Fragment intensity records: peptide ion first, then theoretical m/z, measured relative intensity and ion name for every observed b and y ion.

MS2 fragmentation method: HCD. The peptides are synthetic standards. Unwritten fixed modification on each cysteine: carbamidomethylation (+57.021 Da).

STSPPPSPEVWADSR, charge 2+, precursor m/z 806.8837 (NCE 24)
262.151, 3 y2
373.172, 1 b4
572.275, 2 y10 2+
620.801, 12 y11 2+
634.294, 1 y5
654.309, 2 b7
669.328, 100 y12 2+
712.844, 18 y13 2+
959.458, 4 y8
1143.543, 6 y10
1240.596, 10 y11
1337.648, 2 y12

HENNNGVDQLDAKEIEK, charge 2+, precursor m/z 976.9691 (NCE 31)
267.109, 95 b2
276.155, 14 y2
389.239, 35 y3
495.195, 12 b4
518.282, 53 y4
609.238, 37 b5
646.377, 16 y5
717.414, 100 y6
765.327, 62 b7
782.853, 99 b14 2+
832.441, 31 y7
839.395, 55 b15 2+
843.918, 30 y15 2+
880.354, 71 b8
903.916, 90 b16 2+
908.440, 35 y16 2+
945.525, 11 y8
1073.584, 63 y9
1121.497, 42 b10
1188.611, 56 y10
1236.524, 95 b11
1307.561, 37 b12
1344.701, 32 y12
1435.656, 11 b13
1564.699, 14 b14
1686.829, 42 y15

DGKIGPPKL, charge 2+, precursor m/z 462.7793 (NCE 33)
132.102, 39 y1
173.056, 9 b2
260.197, 32 y2
284.658, 71 b6 2+
301.151, 38 b3
333.184, 12 b7 2+
357.250, 33 y3
376.755, 13 y7 2+
397.232, 25 b8 2+
405.266, 35 y8 2+
414.235, 59 b4
454.302, 65 y4
471.256, 61 b5
511.324, 100 y5
568.309, 46 b6
624.408, 44 y6
665.362, 15 b7
752.503, 4 y7
793.457, 8 b8
809.524, 6 y8